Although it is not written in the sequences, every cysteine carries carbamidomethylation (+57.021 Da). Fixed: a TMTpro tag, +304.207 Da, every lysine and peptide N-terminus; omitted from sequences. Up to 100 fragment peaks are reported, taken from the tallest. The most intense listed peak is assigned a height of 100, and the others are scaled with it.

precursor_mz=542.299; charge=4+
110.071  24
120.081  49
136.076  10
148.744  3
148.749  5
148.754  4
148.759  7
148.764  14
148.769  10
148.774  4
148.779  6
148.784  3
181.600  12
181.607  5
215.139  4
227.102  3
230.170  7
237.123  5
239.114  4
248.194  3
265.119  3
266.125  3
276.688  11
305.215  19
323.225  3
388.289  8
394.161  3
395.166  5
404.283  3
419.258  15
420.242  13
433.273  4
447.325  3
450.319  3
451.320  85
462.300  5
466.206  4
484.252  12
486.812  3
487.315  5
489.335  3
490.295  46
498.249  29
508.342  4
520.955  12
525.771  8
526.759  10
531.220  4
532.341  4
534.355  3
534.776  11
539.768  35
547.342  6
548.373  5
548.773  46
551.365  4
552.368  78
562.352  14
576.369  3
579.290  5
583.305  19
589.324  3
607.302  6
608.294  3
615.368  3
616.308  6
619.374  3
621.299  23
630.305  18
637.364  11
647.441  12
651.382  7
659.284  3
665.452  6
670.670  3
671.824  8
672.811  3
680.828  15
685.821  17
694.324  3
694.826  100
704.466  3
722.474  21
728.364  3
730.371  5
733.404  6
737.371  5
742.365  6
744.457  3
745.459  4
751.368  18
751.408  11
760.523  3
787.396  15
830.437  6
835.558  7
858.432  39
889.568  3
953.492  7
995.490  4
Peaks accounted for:
110.071,imm H
120.081,imm F
136.076,imm Y
215.139,internal LT
237.123,internal TY-CO
239.114,internal HT
265.119,internal TY
266.125,internal GAH
276.688,y(2)^2
305.215,cleaved tag
394.161,internal TYE
420.242,b(1)
451.320,y(1)
498.249,b(6)^2
531.220,internal HTYE
534.355,y(2)-H2O
539.768,b(7)-H2O^2
548.773,b(7)^2
552.368,y(2)
583.305,b(2)
621.299,b(8)-H2O^2
630.305,b(8)^2
647.441,y(3)-H2O
665.452,y(3)
685.821,b(9)-H2O^2
694.826,b(9)^2
730.371,b(3)
742.365,b(10)-H2O^2
751.368,b(10)^2
760.523,y(4)-H2O
787.396,b(4)
830.437,a(5)
858.432,b(5)
889.568,y(5)-H2O
995.490,b(6)
Peptide candidates:
1. DYFGAHTYELLTK 0.99
Modified residues: only the fixed ones; Calculated monoisotopic mass: 2165.1654 Da; Matched intensity: 62%; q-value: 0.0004; Protein: 6-phosphogluconate dehydrogenase, decarboxylating (Pgd, Q9DCD0); Organism: Mus musculus; Neutral mass: 2165.167 Da; Stretches of unproven order: none

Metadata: Material from Mus musculus was analysed. Recorded for this sample: multiplex: pooled TMTpro-16plex channels of mixed experimental conditions. Proteins were digested with trypsin. Instrument: Orbitrap Eclipse, HCD.